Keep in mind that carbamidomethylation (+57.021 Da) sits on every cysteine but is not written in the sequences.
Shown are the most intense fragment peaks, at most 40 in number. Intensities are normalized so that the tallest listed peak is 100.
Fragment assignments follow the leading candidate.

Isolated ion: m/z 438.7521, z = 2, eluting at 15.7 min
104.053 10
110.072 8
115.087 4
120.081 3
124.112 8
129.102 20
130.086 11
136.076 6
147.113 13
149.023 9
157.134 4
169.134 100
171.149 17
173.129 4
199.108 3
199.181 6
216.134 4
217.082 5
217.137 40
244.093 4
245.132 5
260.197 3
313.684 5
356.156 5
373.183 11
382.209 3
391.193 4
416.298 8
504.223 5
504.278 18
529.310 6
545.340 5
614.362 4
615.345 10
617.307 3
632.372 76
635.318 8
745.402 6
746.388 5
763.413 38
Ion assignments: {"y1": 147.113, "y2": 260.197, "y3": 416.298, "y4": 545.340, "y5": 632.372, "y6": 763.413, "y6++": 382.209, "b2": 245.132, "b5": 617.307, "y1-H2O": 129.102, "y1-NH3": 130.086, "y5-H2O": 614.362, "y5-NH3": 615.345, "y6-H2O": 745.402, "y6-NH3": 746.388, "a2": 217.137, "internal SE": 217.082, "internal SER": 373.183, "internal MSER": 504.223, "imm M": 104.053}
Putative peptide: LMSERIK
Conf.: high, 99%
Backbone bonds with an ion: 6 of 6
Neutral mass: 875.490 Da

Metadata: Species: Mus musculus. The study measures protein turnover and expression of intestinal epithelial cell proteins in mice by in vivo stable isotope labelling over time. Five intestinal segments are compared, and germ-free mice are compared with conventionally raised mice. Protease used: trypsin. Fragmented by HCD.